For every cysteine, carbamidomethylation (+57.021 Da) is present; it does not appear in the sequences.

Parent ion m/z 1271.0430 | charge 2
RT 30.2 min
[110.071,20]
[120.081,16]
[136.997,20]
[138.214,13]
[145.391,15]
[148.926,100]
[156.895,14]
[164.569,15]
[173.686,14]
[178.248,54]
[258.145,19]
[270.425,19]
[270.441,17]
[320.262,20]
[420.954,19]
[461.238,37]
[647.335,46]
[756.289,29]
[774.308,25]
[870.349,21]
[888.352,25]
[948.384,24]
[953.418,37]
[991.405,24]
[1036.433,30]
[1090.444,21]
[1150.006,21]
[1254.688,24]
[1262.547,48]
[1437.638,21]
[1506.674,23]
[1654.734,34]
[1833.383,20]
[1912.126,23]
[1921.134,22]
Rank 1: EDFSGTHNFAETYEEHSVNAEK
Assignment confidence: 90%
Mods: none | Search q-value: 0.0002 | Source protein: Endolytic murein transglycosylase (mltG, A0A2G8ICC4) | Protein positions: 312-333 | Organism: Prevotella intermedia | Neutral mass: 2540.071 Da | Order taken from the database: E1-H7, A10-H16, N19-K22
Interpreted peaks:
  461.238 y4
  647.335 y6
  1506.674 y13
  774.308 b7
  888.352 b8
  991.405 b17(2+)
  258.145 y2-H2O
  870.349 b8-H2O
  1262.547 p-NH3(2+)
  110.071 immonium H
  120.081 immonium F

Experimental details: Organism of origin: Prevotella intermedia ATCC 25611 = DSM 20706. Experimental condition: strain: ATCC 25611. Enzymatic digestion was performed using trypsin. MS/MS acquired on Orbitrap Fusion Lumos.